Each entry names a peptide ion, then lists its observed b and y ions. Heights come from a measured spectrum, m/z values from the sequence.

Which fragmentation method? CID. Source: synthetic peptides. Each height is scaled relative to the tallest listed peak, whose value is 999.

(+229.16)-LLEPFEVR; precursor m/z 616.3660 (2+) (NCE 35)
mz[175.119]=20 [y1]
mz[274.187]=549 [y2]
mz[275.653]=20 [y4 2+]
mz[343.254]=160 [b1]
mz[456.338]=130 [b2]
mz[585.381]=759 [b3]
mz[647.351]=589 [y5]
mz[682.434]=20 [b4]
mz[776.394]=90 [y6]
mz[829.502]=130 [b5]
mz[889.478]=260 [y7]
mz[958.545]=999 [b6]
mz[1057.613]=140 [b7]

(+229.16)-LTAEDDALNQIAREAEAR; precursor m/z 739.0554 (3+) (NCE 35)
mz[246.156]=160 [y2]
mz[343.254]=50 [b1]
mz[444.302]=30 [b2]
mz[446.236]=40 [y4]
mz[515.339]=30 [b3]
mz[522.283]=10 [y9 2+]
mz[575.278]=20 [y5]
mz[635.847]=10 [y11 2+]
mz[644.382]=60 [b4]
mz[671.365]=320 [y12 2+]
mz[728.879]=70 [y13 2+]
mz[759.409]=120 [b5]
mz[786.392]=80 [y14 2+]
mz[802.417]=10 [y7]
mz[820.944]=30 [b13 2+]
mz[850.914]=20 [y15 2+]
mz[874.436]=260 [b6]
mz[885.465]=130 [b14 2+]
mz[886.432]=70 [y16 2+]
mz[915.501]=10 [y8]
mz[920.984]=80 [b15 2+]
mz[936.956]=180 [y17 2+]
mz[945.473]=120 [b7]
mz[985.505]=999 [b16 2+]
mz[1021.024]=120 [b17 2+]
mz[1058.557]=40 [b8]
mz[1172.600]=10 [b9]

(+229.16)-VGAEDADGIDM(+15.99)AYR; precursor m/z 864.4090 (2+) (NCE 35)
mz[556.255]=307 [y4]
mz[586.340]=154 [b4]
mz[701.367]=615 [b5]
mz[841.387]=615 [y7]
mz[887.431]=999 [b7]
mz[1027.451]=307 [y9]
mz[1057.536]=77 [b9]
mz[1172.563]=538 [b10]
mz[1399.579]=77 [y13]

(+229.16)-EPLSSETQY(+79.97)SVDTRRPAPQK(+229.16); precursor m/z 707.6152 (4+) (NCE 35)
mz[301.197]=30 [y3 2+]
mz[359.213]=130 [b1]
mz[361.231]=30 [y7 3+]
mz[376.276]=100 [y1]
mz[385.242]=20 [y5 2+]
mz[394.914]=549 [y8 3+]
mz[433.256]=50 [y9 3+]
mz[456.266]=30 [b2]
mz[463.293]=70 [y6 2+]
mz[466.279]=30 [y10 3+]
mz[495.290]=140 [y11 3+]
mz[504.334]=40 [y2]
mz[541.343]=40 [y7 2+]
mz[569.350]=90 [b3]
mz[576.299]=50 [y12 3+]
mz[591.867]=170 [y8 2+]
mz[601.387]=190 [y3]
mz[618.986]=70 [y13 3+]
mz[649.381]=110 [y9 2+]
mz[652.668]=110 [y14 3+]
mz[656.382]=140 [b4]
mz[672.424]=230 [y4]
mz[686.995]=999 [b15 3+]
mz[695.682]=220 [y15 3+]
mz[698.915]=360 [y10 2+]
mz[719.346]=20 [b16 3+]
mz[724.693]=60 [y16 3+]
mz[742.431]=100 [y11 2+]
mz[743.414]=110 [b5]
mz[753.704]=100 [y17 3+]
mz[769.477]=130 [y5]
mz[775.376]=20 [b18 3+]
mz[791.398]=90 [y18 3+]
mz[818.062]=230 [b19 3+]
mz[863.946]=70 [y12 2+]
mz[872.456]=190 [b6]
mz[925.578]=30 [y6]
mz[927.975]=20 [y13 2+]
mz[951.938]=40 [b14 2+]
mz[973.504]=70 [b7]
mz[978.499]=60 [y14 2+]
mz[1029.988]=30 [b15 2+]
mz[1043.020]=10 [y15 2+]
mz[1086.536]=20 [y16 2+]
mz[1101.562]=20 [b8]
mz[1130.052]=20 [y17 2+]
mz[1645.720]=40 [b12]

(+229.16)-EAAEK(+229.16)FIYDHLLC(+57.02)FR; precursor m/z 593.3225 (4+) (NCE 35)
mz[175.119]=10 [y1]
mz[322.187]=20 [y2]
mz[359.213]=10 [b1]
mz[423.226]=190 [y6 2+]
mz[430.250]=10 [b2]
mz[480.740]=20 [y7 2+]
mz[482.218]=130 [y3]
mz[494.297]=190 [b5 2+]
mz[501.287]=10 [b3]
mz[554.968]=529 [b10 3+]
mz[562.271]=40 [y8 2+]
mz[567.832]=240 [b6 2+]
mz[580.987]=30 [y11 3+]
mz[595.302]=30 [y4]
mz[624.374]=180 [b7 2+]
mz[630.330]=60 [b4]
mz[671.359]=20 [y14 3+]
mz[683.701]=10 [b13 3+]
mz[692.348]=10 [y10 2+]
mz[705.905]=70 [b8 2+]
mz[708.386]=240 [y5]
mz[732.724]=50 [b14 3+]
mz[763.419]=999 [b9 2+]
mz[831.948]=110 [b10 2+]
mz[845.445]=40 [y6]
mz[960.472]=20 [y7]
mz[1123.535]=20 [y8]

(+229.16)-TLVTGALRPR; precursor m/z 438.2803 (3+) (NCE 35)
mz[175.119]=210 [y1]
mz[214.640]=20 [y3 2+]
mz[271.182]=80 [y4 2+]
mz[272.172]=509 [y2]
mz[306.701]=80 [y5 2+]
mz[331.218]=240 [b1]
mz[335.211]=190 [y6 2+]
mz[385.735]=240 [y7 2+]
mz[428.273]=140 [y3]
mz[444.302]=709 [b2]
mz[491.811]=310 [y9 2+]
mz[521.335]=500 [b8 2+]
mz[541.357]=160 [y4]
mz[543.370]=999 [b3]
mz[569.861]=330 [b9 2+]
mz[612.394]=50 [y5]
mz[644.418]=190 [b4]
mz[669.415]=190 [y6]
mz[701.440]=290 [b5]
mz[770.463]=140 [y7]
mz[772.477]=220 [b6]
mz[869.532]=30 [y8]
mz[885.561]=60 [b7]